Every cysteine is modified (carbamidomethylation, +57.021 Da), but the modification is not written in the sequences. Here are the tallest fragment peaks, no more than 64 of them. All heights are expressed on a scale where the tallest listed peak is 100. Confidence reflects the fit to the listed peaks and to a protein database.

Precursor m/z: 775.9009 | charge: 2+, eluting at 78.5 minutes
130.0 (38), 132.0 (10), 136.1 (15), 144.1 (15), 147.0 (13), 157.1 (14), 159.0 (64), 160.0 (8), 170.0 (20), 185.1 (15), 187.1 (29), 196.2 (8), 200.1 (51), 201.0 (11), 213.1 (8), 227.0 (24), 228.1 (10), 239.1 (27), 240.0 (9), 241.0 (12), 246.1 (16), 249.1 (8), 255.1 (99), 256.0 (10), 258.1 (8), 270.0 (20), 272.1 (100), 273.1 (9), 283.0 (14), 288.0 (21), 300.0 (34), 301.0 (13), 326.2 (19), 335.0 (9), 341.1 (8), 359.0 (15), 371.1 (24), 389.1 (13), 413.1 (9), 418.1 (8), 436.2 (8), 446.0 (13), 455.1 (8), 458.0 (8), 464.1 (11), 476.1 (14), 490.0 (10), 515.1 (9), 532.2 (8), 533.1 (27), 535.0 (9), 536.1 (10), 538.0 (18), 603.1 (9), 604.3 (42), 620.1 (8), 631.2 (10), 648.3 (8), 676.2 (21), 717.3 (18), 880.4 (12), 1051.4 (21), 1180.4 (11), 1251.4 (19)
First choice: WLAEGNYLAGSE[+14.0157]VK (prob. 90%)
Modified residues: methylation on E12
Theoretical neutral mass: 1549.7777 Da
Precursor mass error: +6.2 ppm
Share of listed intensity explained: 35%
Bond coverage: 11 of 13
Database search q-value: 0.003
Neutral mass: 1549.787 Da
Order not fixed by the main ion series: W1-L2, G5-N6
Annotation:
a2	272.1
y6	604.3
y1-NH3	130.0
b2	300.0
y5	533.1
b3	371.1
y10	1051.4
y12	1251.4
y7	717.3
y2	246.1
immonium Y	136.1
y4	476.1
y3	389.1
y1	147.0
y8	880.4
y11	1180.4

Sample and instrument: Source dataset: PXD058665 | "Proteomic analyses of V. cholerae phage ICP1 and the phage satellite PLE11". The study covers Vibrio cholerae O1 biovar El Tor str. N16961 and Vibrio phage ICP1_2006_E. Recorded for this sample: strain: ICP1_2006_Dha_E deltaCRISPR deltacas2-3; material: purified ICP1 virions; genotype: PLE-negative host; treatment: infection with ICP1_2006_Dha_E deltaCRISPR deltacas2-3 at MOI 2.5. The proteins had been digested by trypsin. Peptides were fragmented with HCD and the spectra were recorded on Orbitrap Fusion Lumos. Low-resolution MS/MS; allow 0.5 m/z on fragment masses.